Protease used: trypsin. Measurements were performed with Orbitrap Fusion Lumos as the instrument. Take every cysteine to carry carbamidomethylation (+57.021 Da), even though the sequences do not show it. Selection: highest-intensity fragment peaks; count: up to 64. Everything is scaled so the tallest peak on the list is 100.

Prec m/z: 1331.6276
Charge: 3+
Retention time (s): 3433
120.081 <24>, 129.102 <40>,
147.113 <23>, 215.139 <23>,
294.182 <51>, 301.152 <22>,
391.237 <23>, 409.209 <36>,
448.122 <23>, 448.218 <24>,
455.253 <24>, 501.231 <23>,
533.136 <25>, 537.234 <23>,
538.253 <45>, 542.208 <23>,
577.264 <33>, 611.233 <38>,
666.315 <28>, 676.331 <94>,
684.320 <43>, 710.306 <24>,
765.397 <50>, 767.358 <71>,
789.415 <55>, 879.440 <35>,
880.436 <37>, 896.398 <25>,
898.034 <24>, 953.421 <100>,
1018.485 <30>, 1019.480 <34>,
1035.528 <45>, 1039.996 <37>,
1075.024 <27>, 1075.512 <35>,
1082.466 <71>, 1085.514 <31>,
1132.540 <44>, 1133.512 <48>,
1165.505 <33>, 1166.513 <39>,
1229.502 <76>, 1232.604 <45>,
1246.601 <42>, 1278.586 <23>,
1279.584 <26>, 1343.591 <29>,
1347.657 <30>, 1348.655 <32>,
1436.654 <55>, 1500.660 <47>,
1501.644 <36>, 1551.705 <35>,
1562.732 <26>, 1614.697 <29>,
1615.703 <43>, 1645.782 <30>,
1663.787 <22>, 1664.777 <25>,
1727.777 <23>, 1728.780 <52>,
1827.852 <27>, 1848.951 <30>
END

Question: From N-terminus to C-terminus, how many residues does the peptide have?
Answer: A total of 36 residues.

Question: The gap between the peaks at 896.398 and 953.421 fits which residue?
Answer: The match is glycine (G): gap 57.023, residue mass 57.021.

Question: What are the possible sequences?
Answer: DGKFEVLNDDITFTIDGNTAVLNGTIM(ox)EGETQEDFK
Conf.: confident, 99%
Also possible: nothing close

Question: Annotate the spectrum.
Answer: 953.421 is y8, 676.331 is b6, 1229.502 is y10, 767.358 is y6, 1082.466 is y9, 789.415 is b7, 1436.654 is y13-CH4SO, 294.182 is y2, 1133.512 is b10, 1500.660 is y13, 538.253 is y4, 1615.703 is y14 isotope, 1246.601 is b11, 129.102 is y1-H2O, 1166.513 is y10-CH4SO isotope, 1039.996 is b19-NH3++, 409.209 is y3, 1075.512 is b20-NH3++, 1019.480 is b9 isotope, 577.264 is b5, 1165.505 is y10-CH4SO, 1348.655 is b12 isotope, 1085.514 is y20++, 1018.485 is b9, 1347.657 is b12, 1614.697 is y14, 666.315 is y5, 1075.024 is b20-H2O++, 1279.584 is y11-CH4SO isotope, 1664.777 is y15-CH4SO isotope, 896.398 is y7, 448.218 is b4, 120.081 is immonium F, 1727.777 is y15, 147.113 is y1, 1278.586 is y11-CH4SO, 501.231 is b9-NH3++, 215.139 is internal IT, 1663.787 is y15-CH4SO, 301.152 is b3

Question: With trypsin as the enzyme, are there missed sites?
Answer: Yes; the enzyme missed 1, after K3.

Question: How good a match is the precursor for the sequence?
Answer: With a calculated m/z of 1331.6246, the error comes to +2.2 ppm.